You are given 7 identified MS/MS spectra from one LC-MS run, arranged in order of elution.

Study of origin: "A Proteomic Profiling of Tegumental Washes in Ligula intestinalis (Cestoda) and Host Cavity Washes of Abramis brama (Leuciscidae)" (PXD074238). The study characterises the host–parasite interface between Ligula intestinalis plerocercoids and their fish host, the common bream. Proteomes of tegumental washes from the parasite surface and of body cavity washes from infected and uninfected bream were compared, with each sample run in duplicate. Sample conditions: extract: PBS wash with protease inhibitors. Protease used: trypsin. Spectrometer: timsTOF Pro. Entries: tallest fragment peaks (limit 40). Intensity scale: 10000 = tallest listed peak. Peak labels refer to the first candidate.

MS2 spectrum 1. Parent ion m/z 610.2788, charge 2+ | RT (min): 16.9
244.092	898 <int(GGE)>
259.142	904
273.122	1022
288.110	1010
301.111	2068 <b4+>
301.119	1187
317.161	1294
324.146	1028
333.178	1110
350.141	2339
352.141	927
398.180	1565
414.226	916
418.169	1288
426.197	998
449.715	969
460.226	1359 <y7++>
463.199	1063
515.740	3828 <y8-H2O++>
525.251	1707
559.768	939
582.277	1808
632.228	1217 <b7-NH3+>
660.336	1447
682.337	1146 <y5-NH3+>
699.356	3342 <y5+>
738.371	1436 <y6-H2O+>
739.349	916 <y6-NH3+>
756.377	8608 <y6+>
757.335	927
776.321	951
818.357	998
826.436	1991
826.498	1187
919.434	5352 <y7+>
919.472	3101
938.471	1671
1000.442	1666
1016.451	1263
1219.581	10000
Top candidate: GGGEYGQTWHK
Chance of being right: 0.90

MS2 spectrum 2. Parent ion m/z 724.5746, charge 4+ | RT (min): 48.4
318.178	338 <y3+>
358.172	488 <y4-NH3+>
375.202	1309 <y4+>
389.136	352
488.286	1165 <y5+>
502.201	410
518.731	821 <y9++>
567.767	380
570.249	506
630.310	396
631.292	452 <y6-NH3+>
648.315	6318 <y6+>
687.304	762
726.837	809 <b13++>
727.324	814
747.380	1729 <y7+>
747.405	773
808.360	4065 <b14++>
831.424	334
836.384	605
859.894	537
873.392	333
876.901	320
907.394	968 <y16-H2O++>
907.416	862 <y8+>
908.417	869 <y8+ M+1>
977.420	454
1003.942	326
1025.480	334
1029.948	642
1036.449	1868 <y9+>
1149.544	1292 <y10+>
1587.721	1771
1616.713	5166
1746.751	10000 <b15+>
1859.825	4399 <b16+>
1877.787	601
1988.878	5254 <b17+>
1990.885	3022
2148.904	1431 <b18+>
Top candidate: IGDTWTRPHDTGDYMLEC(cam)VC(cam)LGNGK
Chance of being right: 0.90

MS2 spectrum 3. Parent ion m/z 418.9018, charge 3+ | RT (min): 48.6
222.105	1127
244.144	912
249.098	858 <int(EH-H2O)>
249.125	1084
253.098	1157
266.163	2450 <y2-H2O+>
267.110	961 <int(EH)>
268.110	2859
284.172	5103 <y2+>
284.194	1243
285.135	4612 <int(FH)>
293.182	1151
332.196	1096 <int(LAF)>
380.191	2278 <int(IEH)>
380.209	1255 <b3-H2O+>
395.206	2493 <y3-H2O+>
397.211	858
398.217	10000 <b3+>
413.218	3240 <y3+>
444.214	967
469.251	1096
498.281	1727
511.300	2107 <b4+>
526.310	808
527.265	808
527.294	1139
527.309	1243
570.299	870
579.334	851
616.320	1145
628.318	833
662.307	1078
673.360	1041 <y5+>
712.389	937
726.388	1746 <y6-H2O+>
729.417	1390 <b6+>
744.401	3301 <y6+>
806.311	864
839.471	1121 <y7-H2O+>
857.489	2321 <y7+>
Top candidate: LFHLAFIEHK
Chance of being right: 0.99

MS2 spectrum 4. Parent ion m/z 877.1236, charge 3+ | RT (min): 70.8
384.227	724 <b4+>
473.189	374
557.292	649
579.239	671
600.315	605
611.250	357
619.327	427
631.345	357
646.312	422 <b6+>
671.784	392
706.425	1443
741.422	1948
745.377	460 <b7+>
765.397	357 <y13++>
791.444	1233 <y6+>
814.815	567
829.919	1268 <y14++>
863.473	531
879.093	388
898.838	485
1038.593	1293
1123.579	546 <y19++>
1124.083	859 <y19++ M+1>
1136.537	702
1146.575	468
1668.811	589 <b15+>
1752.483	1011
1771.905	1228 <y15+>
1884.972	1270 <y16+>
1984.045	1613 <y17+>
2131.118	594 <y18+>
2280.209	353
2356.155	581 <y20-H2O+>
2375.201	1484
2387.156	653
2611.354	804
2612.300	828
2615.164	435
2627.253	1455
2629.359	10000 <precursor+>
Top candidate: VGVQDFVLLENHTSEVAFIENLR
Chance of being right: 0.90

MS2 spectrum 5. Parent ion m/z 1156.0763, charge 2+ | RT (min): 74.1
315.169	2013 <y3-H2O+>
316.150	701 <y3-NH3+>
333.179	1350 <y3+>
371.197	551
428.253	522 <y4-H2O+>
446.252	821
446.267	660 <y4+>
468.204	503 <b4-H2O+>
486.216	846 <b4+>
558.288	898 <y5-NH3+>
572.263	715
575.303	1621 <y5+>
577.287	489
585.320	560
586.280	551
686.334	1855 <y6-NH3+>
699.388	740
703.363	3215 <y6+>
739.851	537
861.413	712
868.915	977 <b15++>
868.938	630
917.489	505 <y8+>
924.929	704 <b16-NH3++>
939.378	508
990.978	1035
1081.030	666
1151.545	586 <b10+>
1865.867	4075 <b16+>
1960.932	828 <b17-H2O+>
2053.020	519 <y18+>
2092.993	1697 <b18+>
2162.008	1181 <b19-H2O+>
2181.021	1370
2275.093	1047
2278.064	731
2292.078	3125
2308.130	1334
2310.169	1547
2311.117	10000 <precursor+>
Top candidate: EENLGMHQVLDQTLQELNSL
Chance of being right: 0.90

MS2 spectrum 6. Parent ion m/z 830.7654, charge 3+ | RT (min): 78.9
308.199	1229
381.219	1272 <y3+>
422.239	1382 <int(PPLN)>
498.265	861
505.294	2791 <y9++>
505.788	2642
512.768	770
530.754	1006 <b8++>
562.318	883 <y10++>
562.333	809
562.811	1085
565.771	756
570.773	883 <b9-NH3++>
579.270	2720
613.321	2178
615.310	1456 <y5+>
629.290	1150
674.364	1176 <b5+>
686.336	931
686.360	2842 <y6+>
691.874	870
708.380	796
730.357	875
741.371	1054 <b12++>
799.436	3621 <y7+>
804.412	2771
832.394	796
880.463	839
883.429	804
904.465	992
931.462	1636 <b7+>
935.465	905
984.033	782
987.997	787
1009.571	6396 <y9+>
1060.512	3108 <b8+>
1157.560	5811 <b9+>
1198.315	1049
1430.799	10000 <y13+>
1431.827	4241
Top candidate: LYHFLEQEPPLNPLLASFFSK
Chance of being right: 0.99

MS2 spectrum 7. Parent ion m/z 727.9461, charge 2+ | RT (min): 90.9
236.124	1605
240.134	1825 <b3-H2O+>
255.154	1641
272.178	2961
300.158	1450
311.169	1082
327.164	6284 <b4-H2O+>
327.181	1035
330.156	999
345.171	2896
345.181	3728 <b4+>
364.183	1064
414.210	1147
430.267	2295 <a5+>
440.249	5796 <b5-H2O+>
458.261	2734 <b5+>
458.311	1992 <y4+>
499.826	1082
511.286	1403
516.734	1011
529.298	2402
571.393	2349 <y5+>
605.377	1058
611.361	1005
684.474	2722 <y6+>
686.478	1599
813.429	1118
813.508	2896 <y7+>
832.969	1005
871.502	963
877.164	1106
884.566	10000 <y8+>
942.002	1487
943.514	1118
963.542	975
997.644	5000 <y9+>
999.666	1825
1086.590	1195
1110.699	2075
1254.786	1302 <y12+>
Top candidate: ISGSILAELIALVR
Chance of being right: 0.99